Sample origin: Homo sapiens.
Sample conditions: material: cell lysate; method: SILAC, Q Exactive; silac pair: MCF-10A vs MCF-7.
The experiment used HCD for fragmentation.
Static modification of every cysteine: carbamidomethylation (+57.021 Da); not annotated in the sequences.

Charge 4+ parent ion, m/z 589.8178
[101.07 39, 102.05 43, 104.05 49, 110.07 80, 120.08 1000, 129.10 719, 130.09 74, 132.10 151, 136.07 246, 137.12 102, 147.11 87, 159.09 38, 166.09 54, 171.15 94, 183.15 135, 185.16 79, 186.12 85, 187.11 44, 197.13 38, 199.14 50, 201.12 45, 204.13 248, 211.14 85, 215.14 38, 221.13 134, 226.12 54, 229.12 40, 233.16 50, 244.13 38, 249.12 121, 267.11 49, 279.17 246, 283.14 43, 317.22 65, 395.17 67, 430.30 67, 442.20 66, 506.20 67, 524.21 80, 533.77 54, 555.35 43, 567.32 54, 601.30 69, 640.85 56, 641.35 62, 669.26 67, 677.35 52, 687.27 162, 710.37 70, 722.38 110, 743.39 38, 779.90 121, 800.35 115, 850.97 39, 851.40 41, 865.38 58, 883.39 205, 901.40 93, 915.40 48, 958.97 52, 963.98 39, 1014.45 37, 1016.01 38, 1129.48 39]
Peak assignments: 120.08 imm F, 129.10 y1-H2O, 130.09 y1-NH3, 136.07 imm Y, 147.11 y1, 186.12 y2-H2O, 187.11 y2-NH3, 204.13 y2, 211.14 b2-NH3, 317.22 y3, 430.30 y4, 555.35 b5, 567.32 y10++, 601.30 y15+++, 640.85 y11++, 641.35 y11++ isotope, 677.35 y17+++, 710.37 y18+++, 722.38 y12++, 743.39 y19+++, 779.90 y13++, 958.97 y16++, 963.98 b16++
Leading candidate: KVVLDDKDYFLFRDGDILGK - confident
Mods: none
Chemical formula: C109H170N26O32
Cleavages seen: 13 of 19
Protein: 10 kDa heat shock protein, mitochondrial (HSPE1, P61604)
Protein positions: 80-99
Observed mass: 2355.242 Da
Order taken from the database: D6-K7, L11-D16